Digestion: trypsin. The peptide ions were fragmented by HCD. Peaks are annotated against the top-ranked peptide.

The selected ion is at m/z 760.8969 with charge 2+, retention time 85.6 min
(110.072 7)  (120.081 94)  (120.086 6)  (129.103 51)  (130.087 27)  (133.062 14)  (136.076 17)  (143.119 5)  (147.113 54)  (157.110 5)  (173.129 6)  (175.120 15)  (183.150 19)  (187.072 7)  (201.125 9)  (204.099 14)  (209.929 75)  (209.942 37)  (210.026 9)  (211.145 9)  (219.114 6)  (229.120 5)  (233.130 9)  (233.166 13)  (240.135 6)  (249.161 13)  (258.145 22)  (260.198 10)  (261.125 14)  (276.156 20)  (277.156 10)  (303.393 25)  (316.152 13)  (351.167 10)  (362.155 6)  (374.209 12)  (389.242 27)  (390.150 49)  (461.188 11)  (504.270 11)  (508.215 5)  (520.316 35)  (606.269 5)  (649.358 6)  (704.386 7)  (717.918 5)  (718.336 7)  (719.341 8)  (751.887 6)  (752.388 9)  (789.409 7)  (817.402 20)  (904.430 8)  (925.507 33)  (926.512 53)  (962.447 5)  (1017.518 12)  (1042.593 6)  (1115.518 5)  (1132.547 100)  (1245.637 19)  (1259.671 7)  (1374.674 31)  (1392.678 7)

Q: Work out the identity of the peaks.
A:
b11+ 1132.55
y1+ 147.11
y1-H2O+ 129.10
b13+ 1374.67
y3+ 389.24
y1-NH3+ 130.09
y2-H2O+ 258.15
y2+ 276.16
b8+ 817.40
b12+ 1245.64
SLD internal 316.15
b10+ 1017.52
y4+ 504.27
precursor-NH3++ 752.39
b9+ 904.43
b7+ 718.34
y6+ 704.39
a8+ 789.41
precursor-H2O++ 751.89
b11-NH3+ 1115.52

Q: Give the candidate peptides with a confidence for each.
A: RGISC[Carbamidomethyl]GSVSLDLEK [firm, 99%]

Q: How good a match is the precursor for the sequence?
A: The mass error is +8.4 ppm, as the calculated m/z is 760.8905.

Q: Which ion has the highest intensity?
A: That's b11+ at m/z 1132.547, in other words the first 11 residues (RGISCGSVSLD), charge 1+.

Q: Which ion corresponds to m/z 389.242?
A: That's y3+ at m/z 389.242, in other words the last 3 residues (LEK), charge 1+.